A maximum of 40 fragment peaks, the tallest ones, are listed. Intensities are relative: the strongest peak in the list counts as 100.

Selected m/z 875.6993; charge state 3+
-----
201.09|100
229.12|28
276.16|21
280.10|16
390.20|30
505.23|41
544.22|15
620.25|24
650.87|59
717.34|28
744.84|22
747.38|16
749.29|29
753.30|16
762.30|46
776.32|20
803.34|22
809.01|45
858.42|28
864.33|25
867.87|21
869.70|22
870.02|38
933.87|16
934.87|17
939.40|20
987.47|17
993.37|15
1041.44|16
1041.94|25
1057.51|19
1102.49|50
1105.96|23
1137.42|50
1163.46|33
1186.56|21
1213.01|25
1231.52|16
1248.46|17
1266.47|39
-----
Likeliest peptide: AEVDESKVEDEKEGSEDEN[Deamidated]DNEK
Confidence: 0.98
Other candidates: none
PTMs: deamidation on N19 | Precursor mass error: +1.1 ppm | Intensity explained: 77% | Cleavages seen: 18 of 22 | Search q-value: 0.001
Peak labels: 276.16 [y2+], 390.20 [y3+], 505.23 [y4+], 620.25 [y5+], 749.29 [y6+], 864.33 [y7+], 993.37 [y8+], 1137.42 [y10+], 1266.47 [y11+], 762.30 [y13++], 933.87 [y16++], 1041.44 [y18++], 1105.96 [y19++], 1163.46 [y20++], 1213.01 [y21++], 809.01 [y21+++], 201.09 [b2+], 544.22 [b5+], 858.42 [b8+], 987.47 [b9+], 1102.49 [b10+], 1231.52 [b11+], 744.84 [b13++], 1248.46 [y11-H2O+], 753.30 [y13-H2O++], 869.70 [precursor-H2O+++], 870.02 [precursor-NH3+++], 229.12 [int(EV)], 1041.94 [y18++ M+1]

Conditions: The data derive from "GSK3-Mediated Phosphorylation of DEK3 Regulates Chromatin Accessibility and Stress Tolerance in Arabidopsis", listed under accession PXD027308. The sample originates from Arabidopsis thaliana. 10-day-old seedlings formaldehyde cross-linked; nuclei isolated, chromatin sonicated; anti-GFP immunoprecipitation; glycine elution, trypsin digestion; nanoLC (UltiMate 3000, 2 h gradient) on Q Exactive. Digest: trypsin. Fragmentation was carried out by HCD, with Q Exactive as the instrument.